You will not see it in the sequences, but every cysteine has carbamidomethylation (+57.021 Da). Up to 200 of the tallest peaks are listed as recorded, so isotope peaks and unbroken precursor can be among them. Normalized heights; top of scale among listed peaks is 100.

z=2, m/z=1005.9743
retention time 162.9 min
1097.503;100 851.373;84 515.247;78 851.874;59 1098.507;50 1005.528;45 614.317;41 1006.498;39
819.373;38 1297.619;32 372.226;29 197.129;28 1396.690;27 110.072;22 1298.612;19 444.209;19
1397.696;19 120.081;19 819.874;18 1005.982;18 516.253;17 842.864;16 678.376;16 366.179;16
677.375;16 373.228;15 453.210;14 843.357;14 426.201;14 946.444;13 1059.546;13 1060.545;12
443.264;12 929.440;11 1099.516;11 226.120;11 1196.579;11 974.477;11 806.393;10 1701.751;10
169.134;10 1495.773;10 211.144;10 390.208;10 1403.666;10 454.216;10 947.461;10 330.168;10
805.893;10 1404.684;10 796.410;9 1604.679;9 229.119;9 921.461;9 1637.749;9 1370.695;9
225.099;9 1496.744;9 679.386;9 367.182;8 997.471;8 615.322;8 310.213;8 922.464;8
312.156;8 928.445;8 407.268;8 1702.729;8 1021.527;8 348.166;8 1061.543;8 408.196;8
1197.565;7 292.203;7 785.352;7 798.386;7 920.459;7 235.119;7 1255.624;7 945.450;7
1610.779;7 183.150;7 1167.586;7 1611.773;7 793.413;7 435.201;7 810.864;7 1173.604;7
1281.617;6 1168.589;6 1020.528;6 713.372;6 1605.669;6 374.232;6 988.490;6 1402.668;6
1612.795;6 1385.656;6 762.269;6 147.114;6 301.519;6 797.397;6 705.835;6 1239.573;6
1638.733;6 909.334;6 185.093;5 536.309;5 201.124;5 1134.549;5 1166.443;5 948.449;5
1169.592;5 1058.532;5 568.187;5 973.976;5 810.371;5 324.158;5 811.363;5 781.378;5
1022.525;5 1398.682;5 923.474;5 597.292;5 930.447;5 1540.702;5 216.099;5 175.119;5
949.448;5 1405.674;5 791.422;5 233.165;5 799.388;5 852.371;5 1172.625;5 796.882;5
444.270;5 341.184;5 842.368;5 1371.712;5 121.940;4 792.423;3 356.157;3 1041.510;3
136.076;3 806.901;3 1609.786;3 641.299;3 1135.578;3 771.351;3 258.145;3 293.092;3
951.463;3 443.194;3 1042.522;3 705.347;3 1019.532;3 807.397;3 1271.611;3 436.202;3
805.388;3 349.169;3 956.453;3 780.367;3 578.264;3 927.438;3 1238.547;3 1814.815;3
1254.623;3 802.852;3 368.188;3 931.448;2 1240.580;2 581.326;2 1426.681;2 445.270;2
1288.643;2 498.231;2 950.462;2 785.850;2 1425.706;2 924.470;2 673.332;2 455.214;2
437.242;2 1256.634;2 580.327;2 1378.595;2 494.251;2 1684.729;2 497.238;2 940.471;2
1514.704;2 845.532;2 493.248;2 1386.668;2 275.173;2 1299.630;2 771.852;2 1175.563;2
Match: VPLPPELVEQFGHM[Oxidation]QCN (0.70)
Identified fragments: 851.37 y14 2+; 851.87 y14 2+ isotope; 819.37 y14-CH4SO 2+; 197.13 b2; 110.07 H immonium; 120.08 F immonium; 819.87 y14-CH4SO 2+ isotope; 1005.98 p 2+; 842.86 y14-NH3 2+; 974.48 p-CH4SO 2+ isotope; 1701.75 y14; 169.13 a2; 1604.68 y13; 1637.75 y14-CH4SO; 997.47 p-NH3 2+; 310.21 b3; 407.27 b4; 292.20 b3-H2O; 713.37 b13-H2O 2+; 762.27 y6; 909.33 y7; 536.31 int. PPELV; 1166.44 y9; 568.19 y4; 973.98 p-CH4SO 2+; 324.16 int. PPE; 852.37 y14 2+ 2nd isotope; 842.37 y14-H2O 2+; 293.09 y2; 956.45 y16 2+; 1814.82 y15; 802.85 y13 2+; 437.24 int. LPPE; 1378.60 y11; 1684.73 y14-NH3

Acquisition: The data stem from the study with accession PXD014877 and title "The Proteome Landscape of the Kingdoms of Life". Sample details: organism: Gallus gallus; fraction: high-pH fraction 7. The peptides result from digestion with trypsin. Fragment spectra were generated by HCD and measured on Q Exactive.